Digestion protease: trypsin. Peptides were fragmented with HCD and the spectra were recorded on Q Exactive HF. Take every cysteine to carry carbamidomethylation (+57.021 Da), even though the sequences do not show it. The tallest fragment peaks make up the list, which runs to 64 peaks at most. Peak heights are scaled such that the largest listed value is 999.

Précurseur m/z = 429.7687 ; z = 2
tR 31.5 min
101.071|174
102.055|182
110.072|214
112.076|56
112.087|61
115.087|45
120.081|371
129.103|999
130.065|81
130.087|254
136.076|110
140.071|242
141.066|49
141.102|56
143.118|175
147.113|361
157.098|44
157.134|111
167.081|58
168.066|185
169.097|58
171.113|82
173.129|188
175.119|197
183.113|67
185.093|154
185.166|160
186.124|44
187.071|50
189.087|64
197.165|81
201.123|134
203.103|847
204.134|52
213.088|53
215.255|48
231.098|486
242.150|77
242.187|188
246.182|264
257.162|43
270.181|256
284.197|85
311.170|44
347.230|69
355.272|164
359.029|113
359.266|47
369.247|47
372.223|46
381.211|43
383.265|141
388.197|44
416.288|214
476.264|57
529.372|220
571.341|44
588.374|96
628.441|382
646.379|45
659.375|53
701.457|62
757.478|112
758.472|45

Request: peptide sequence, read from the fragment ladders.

Converting the precursor at m/z 429.7687 (2+) to neutral mass gives 857.523 Da.

y ions: C-terminus first, starting mass water plus a proton (19.018):
y1 147.113: +128.095 = K
y2 246.182: +99.069 = V
y3 359.266: +113.084 = L/I
y4 416.288: +57.022 = G
y5 529.372: +113.084 = L/I
y6 628.441: +99.069 = V
y7 757.478: +129.037 = E
Difference between MH+ and the last y ion: 101.05 = T

Assigned peptide TEVLGLVK, theoretical mass 857.522 Da. These steps cannot tell L from I.

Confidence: 0.99
Peak identities: {"147.113": "y1", "246.182": "y2", "359.266": "y3", "416.288": "y4", "529.372": "y5", "628.441": "y6", "757.478": "y7", "231.098": "b2", "129.103": "y1-H2O", "130.087": "y1-NH3", "213.088": "b2-H2O", "203.103": "a2", "270.181": "int(VLG)", "284.197": "int(LGL)", "383.265": "int(VLGL)", "102.055": "E immonium"}